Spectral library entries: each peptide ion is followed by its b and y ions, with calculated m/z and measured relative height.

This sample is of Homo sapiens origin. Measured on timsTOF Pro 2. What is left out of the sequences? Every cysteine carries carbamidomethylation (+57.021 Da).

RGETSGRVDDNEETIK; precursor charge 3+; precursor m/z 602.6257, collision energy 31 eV
<peaks>
pico 444.220 intens. 3438 "b4";
pico 479.739 intens. 6406 "b9^2+";
pico 490.287 intens. 3125 "y4";
pico 531.252 intens. 1562 "b5";
pico 537.252 intens. 9844 "b10^2+";
pico 594.274 intens. 6406 "b11^2+";
pico 658.795 intens. 10000 "b12^2+";
pico 723.316 intens. 3906 "b13^2+";
pico 733.373 intens. 3594 "y6";
pico 773.840 intens. 6094 "b14^2+";
pico 830.382 intens. 8281 "b15^2+";
pico 848.400 intens. 3438 "y7";
pico 958.470 intens. 1875 "b9"
</peaks>

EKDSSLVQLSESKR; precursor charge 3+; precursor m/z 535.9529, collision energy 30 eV
<peaks>
pico 258.145 intens. 4524 "b2";
pico 303.664 intens. 5952 "y5^2+";
pico 360.206 intens. 5952 "y6^2+";
pico 460.204 intens. 5952 "b4";
pico 519.289 intens. 10000 "y4";
pico 606.321 intens. 2739 "y5";
pico 719.405 intens. 4285 "y6";
pico 847.463 intens. 1428 "y7";
pico 946.532 intens. 2500 "y8";
pico 1000.531 intens. 6431 "b9"
</peaks>

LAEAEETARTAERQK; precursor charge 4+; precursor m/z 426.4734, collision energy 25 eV
<peaks>
pico 431.272 intens. 4907 "y3";
pico 486.243 intens. 3230 "b9^2+";
pico 514.251 intens. 6089 "b5";
pico 536.767 intens. 10000 "b10^2+";
pico 560.315 intens. 2050 "y4";
pico 572.286 intens. 6274 "b11^2+";
pico 631.352 intens. 1428 "y5";
pico 636.807 intens. 2484 "b12^2+"
</peaks>